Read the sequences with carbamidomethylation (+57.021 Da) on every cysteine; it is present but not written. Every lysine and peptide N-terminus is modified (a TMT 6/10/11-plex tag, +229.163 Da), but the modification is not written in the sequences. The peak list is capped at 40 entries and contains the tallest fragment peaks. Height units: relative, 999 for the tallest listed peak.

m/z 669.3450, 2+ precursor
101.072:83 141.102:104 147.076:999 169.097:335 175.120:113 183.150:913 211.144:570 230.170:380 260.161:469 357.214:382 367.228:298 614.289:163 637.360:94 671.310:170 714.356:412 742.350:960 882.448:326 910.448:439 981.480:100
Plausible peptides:
#1 HCSGAPAAPLQ (near certain)
Monoisotopic mass: 1336.6761 Da
Share of listed intensity explained: 97%
Cleavages seen: 8 of 10
Source protein: Calcium/calmodulin-dependent protein kinase type II subunit gamma (CAMK2G, Q13555)
Protein's organism: Homo sapiens
Measured neutral mass: 1336.675 Da
Residues whose order the peaks leave open: C2-S3, P6-A7
Annotation: imm Q 101.07; AP-CO internal 141.10; y1 147.08; AP internal 169.10; PL-CO internal 183.15; PL internal 211.14; cleaved tag 230.17; y2 260.16; y3 357.21; b1 367.23; b3 614.29; b4 671.31; a5 714.36; b5 742.35; a7 882.45; b7 910.45; b8 981.48

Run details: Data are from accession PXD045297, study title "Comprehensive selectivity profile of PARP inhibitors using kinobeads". Sample origin: Homo sapiens. Lysate mix (HEK293, K-562, placenta, HepG2) incubated with kinobeads and inhibitor dose series (30 uM start, 5-fold dilution); TMT labelled, no offline fractionation, Orbitrap LC-MS/MS. Experimental condition: material: lysate mix of HEK293, K-562, HepG2 cells and placenta; method: kinobeads pull-down, TMT labelled. Digest: trypsin.